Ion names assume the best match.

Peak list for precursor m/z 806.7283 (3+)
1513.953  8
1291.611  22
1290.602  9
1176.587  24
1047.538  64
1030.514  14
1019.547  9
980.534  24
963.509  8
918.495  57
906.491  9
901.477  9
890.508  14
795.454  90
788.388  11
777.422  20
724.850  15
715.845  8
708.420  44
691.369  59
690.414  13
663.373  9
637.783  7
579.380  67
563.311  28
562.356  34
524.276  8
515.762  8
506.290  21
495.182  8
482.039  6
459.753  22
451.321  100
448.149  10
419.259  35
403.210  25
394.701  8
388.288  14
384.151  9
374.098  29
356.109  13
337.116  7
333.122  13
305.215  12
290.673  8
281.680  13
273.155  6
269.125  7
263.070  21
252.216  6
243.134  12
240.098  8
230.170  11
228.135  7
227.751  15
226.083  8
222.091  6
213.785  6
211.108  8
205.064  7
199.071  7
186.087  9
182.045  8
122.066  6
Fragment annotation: 451.321 y1; 579.380 y2; 708.420 y3; 795.454 y4; 980.534 y6; 419.259 b1; 506.290 b2; 563.311 b3; 691.369 b4; 918.495 b6; 1047.538 b7; 1176.587 b8; 1291.611 b9; 562.356 y2-NH3; 281.680 y2-NH3^2; 690.414 y3-H2O; 906.491 y5-NH3; 963.509 y6-NH3; 788.388 b5-NH3; 901.477 b6-NH3; 1030.514 b7-NH3; 663.373 a4; 890.508 a6; 1019.547 a7; 186.087 internal GQ; 205.064 internal M[+15.9949]G; 228.135 internal NL; 243.134 internal LE; 263.070 internal DM[+15.9949]; 333.122 internal M[+15.9949]GQ; 448.149 internal DM[+15.9949]GQ; 305.215 cleaved tag
Shortlist:
1) [+304.2071]-NSGQNLEEDM[+15.9949]GQSEQK[+304.2071], probability 99%
Modified residues: a TMTpro tag on the N-terminus, oxidation on M10 and a TMTpro tag on K16
Formula: C85[13C]14H162N24[15N]4O39S
Mass error: +0.2 ppm
Share of listed intensity explained: 72%
Bond coverage: 13 of 15
Protein: GrpE protein homolog 1, mitochondrial (GRPEL1, Q9HAV7)
Position in protein: 35-50
Organism: Homo sapiens
Measured neutral mass: 2417.163 Da
Residues the ladder does not order: N5-L6, G11-Q12

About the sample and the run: Biological source: Homo sapiens. The proteins were cleaved with trypsin. Peptide fragmentation: HCD.